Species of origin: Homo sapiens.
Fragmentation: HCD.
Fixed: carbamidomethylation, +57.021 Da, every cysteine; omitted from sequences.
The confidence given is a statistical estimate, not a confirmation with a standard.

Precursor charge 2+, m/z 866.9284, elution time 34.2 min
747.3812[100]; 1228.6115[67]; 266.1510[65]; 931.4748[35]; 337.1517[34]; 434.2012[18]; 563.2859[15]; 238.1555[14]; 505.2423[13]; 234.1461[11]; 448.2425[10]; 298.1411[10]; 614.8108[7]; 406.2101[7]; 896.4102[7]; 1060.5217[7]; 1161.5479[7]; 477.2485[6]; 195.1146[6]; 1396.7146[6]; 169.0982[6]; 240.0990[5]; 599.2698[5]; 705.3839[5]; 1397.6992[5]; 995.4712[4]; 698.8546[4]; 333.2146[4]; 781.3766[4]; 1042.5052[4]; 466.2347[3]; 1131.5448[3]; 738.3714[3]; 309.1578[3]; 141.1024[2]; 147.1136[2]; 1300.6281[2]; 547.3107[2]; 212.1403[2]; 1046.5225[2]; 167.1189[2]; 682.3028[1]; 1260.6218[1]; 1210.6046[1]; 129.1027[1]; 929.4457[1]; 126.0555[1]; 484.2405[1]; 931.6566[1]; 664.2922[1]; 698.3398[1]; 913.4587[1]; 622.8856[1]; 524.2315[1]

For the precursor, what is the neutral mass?
Using (m/z − 1.00728) × 2, the mass is 1731.842 Da.

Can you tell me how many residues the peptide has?
It contains 17 residues.

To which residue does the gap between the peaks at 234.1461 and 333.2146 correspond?
Taking the difference yields 99.0685, in agreement with valine (V), residue mass 99.0684.

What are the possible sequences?
#1 (-17.03)-QQPPAPAEPESAVDVSK 99%

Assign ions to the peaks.
147.11 -> y1+; 234.15 -> y2+; 333.21 -> y3+; 448.24 -> y4+; 547.31 -> y5+; 705.38 -> y7+; 931.47 -> y9+; 1060.52 -> y10+; 1228.61 -> y12+; 614.81 -> y12++; 698.85 -> y14++; 747.38 -> y15++; 240.10 -> b2+; 337.15 -> b3+; 434.20 -> b4+; 505.24 -> b5+; 129.10 -> y1-H2O+; 913.46 -> y9-H2O+; 1042.51 -> y10-H2O+; 1210.60 -> y12-H2O+; 738.37 -> y15-H2O++; 309.16 -> a3+; 406.21 -> a4+; 477.25 -> a5+; 141.10 -> internal PA-CO; 167.12 -> internal PP-CO; 169.10 -> internal PA; 195.11 -> internal PP; 266.15 -> internal PPA; 298.14 -> internal PAE; 466.23 -> internal PAPAE; 484.24 -> internal PESAV; 563.29 -> internal PPAPAE; 599.27 -> internal PESAVD

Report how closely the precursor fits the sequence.
m/z calculated: 866.9230. Resulting error: +6.2 ppm.

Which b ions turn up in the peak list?
b2, b3, b4 and b5.

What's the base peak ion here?
Peak at m/z 747.3812, assigned y15++: the last 15 residues (PPAPAEPESAVDVSK), charge 2+.